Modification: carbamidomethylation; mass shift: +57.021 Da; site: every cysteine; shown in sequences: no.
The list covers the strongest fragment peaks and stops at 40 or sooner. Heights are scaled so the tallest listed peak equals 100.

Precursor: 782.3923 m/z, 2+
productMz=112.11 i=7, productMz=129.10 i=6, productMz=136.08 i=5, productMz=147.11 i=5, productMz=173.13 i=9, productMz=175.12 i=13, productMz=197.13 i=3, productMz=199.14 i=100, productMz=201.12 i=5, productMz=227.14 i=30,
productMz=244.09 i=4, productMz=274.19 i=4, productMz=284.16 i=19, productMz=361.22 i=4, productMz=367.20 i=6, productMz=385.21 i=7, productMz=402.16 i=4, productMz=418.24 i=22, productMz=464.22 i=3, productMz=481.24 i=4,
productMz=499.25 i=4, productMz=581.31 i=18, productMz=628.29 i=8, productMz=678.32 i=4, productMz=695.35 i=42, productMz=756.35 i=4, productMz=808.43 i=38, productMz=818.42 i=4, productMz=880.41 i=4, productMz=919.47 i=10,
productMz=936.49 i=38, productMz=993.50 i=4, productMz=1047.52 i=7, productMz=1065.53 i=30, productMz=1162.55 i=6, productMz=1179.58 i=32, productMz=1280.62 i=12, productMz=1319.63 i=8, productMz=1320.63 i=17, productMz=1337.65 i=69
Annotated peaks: 136.08 imm Y | 175.12 y1 | 199.14 a2 | 227.14 b2 | 244.09 internal NE | 274.19 y2 | 284.16 b3 | 361.22 y3 | 367.20 b4-H2O | 385.21 b4 | 402.16 internal GTNE | 418.24 y4 | 481.24 b5-H2O | 499.25 b5 | 581.31 y5 | 628.29 b6 | 678.32 y6-NH3 | 695.35 y6 | 756.35 b7 | 808.43 y7 | 919.47 y8-NH3 | 936.49 y8 | 1047.52 y9-H2O | 1065.53 y9 | 1162.55 y10-NH3 | 1179.58 y10 | 1280.62 y11 | 1319.63 y12-H2O | 1320.63 y12-NH3 | 1337.65 y12
First choice: [Delta:H(2)C(2)]-SLGTNEQLNYGSVR [75%]
Precursor neutral mass: 1562.770 Da

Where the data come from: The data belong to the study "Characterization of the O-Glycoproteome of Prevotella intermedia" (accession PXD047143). Source species: Prevotella intermedia ATCC 25611 = DSM 20706. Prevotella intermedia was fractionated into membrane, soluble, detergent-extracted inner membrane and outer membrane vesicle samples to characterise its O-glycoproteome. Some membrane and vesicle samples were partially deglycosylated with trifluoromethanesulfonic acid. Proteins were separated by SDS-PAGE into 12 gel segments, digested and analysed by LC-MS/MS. Experimental condition: strain: ATCC 25611. Protein cleavage by trypsin. Note that the instrument was Orbitrap Fusion Lumos.